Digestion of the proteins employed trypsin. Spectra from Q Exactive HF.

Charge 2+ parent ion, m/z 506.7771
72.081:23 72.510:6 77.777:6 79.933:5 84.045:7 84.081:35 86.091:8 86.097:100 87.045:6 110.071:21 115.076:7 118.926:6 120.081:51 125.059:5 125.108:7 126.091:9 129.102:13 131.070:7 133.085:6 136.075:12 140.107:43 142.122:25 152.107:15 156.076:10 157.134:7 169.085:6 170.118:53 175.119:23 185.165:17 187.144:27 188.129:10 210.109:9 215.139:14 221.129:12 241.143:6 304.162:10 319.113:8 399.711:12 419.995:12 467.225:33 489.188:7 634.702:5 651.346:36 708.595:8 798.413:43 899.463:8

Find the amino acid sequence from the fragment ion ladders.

The precursor, m/z 506.7771 with charge state 2+, has neutral mass 1011.540 Da.

y ladder as read from the C-terminus, with water plus a proton (19.018) as the base:
y1 175.119: +156.101 = R
y2 304.162: +129.043 = E
y3 467.225: +163.063 = Y
y ion 651.346: +184.121 = a gap that fits A + L/I (order open)
y ion 798.413: +147.067 = F
y ion 899.463: +101.050 = T
Between the last y ion and the whole peptide (MH+): 113.08 = L/I

Sequence with mass gaps: LTF(184.121 Da)YER. L stands for leucine or isoleucine, which have the same mass.

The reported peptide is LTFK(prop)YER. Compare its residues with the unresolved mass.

184.121: K(prop), 184.121 by calculation
Calculated mass 1011.539 Da; observed 1011.540 Da.

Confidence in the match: fairly high
Peak annotations:
84.045,immonium E-H2O
86.097,immonium L/I
120.081,immonium F
136.075,immonium Y
175.119,y1
187.144,a2
215.139,b2
304.162,y2
399.711,y5++
467.225,y3
651.346,y4
798.413,y5
899.463,y6